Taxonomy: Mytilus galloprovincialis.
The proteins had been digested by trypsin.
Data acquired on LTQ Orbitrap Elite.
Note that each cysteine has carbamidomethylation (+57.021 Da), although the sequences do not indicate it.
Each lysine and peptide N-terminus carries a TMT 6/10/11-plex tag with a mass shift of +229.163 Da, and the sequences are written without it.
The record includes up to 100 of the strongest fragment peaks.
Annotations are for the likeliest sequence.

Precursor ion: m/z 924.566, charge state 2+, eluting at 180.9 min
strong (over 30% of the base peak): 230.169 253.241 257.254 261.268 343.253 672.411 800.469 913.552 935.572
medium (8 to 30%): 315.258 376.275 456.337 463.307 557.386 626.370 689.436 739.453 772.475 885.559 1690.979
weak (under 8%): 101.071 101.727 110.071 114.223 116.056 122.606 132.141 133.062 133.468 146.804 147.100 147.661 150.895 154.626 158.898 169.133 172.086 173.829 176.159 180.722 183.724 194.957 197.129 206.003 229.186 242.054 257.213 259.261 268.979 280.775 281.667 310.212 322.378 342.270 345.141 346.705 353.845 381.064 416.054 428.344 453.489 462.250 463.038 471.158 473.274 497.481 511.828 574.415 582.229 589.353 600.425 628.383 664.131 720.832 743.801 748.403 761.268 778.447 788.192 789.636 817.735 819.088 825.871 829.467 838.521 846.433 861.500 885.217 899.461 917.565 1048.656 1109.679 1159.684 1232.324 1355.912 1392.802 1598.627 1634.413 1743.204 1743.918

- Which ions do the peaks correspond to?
  y1 = 376.275, y2 = 463.307, y3 = 626.370, y4 = 739.453, y5 = 838.521, y6 = 935.572, y7 = 1048.656, b1 = 343.253, b2 = 456.337, b3 = 557.386, b4 = 672.411, b5 = 800.469, b6 = 913.552, b8 = 1109.679, y6-H2O = 917.565, y8-NH3 = 1159.684, a1 = 315.258, a2 = 428.344, a5 = 772.475, a6 = 885.559, int PV-CO = 169.133, int PV = 197.129, int IPV = 310.212, int TDQ = 345.141, int PVLY = 473.274, immonium Q = 101.071, whole tag = 230.169

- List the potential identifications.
  LLTDQIPVLYSK (99%)

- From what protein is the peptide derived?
  glutamine--fructose-6-phosphate transaminase (isomerizing) (MGAL_10B021185, A0A8B6EZL0), residues 49 to 60.

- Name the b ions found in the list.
  b1, b2, b3, b4, b5, b6 and b8.